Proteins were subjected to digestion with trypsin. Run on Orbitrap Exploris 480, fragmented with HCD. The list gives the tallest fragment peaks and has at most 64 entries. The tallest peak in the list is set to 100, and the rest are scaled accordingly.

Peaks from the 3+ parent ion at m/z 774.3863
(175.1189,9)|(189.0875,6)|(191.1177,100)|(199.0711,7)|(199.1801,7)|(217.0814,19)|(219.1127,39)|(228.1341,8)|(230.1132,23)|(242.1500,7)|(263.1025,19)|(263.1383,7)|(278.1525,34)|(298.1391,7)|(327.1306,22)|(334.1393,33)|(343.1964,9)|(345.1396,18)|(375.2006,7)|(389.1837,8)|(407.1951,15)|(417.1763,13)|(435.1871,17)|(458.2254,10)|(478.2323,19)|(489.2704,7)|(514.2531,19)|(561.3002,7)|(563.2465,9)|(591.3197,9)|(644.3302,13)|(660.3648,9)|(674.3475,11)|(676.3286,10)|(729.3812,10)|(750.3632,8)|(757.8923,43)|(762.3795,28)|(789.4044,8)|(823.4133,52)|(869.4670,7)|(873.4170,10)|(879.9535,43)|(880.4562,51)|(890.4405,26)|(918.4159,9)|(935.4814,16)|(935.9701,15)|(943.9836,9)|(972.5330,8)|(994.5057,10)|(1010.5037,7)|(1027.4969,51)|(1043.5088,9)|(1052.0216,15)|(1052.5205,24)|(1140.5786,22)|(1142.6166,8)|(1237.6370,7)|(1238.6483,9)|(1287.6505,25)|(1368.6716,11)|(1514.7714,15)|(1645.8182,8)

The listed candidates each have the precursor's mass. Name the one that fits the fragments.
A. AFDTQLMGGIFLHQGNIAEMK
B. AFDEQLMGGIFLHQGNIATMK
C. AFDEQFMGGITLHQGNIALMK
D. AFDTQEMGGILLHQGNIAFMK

The answer is AFDTQLMGGIFLHQGNIAEMK, option A. The b and y ions that match come to 25 for A, 5 for B, 5 for C and 9 for D.

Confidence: secure
Fragment assignments: a2 = 191.1177, y15++ = 823.4133, y9 = 1027.4969, y16++ isotope = 880.4562, y16++ = 879.9535, y14++ = 757.8923, b2 = 219.1127, y2 = 278.1525, b3 = 334.1393, y7 = 762.3795, y8 = 890.4405, y11 = 1287.6505, y19++ isotope = 1052.5205, int TQ = 230.1132, y10 = 1140.5786, int DTQ-H2O = 327.1306, y4 = 478.2323, int FD = 263.1025, y9++ = 514.2531, int DT = 217.0814, int DTQ = 345.1396, b4 = 435.1871, y19++ = 1052.0216, y3 = 407.1951, y14 = 1514.7714, b4-H2O = 417.1763, y11++ = 644.3302, y18++ = 994.5057, int DTQL = 458.2254, y8-NH3 = 873.4170, b6 = 676.3286, y13++ = 729.3812, y5 = 591.3197, b5 = 563.2465, y19-NH3++ = 1043.5088, y17++ = 943.9836, int TQL = 343.1964, y3-H2O = 389.1837, int NI = 228.1341, y15 = 1645.8182, int GGIF = 375.2006, int DT-H2O = 199.0711, int QL = 242.1500, int DT-CO = 189.0875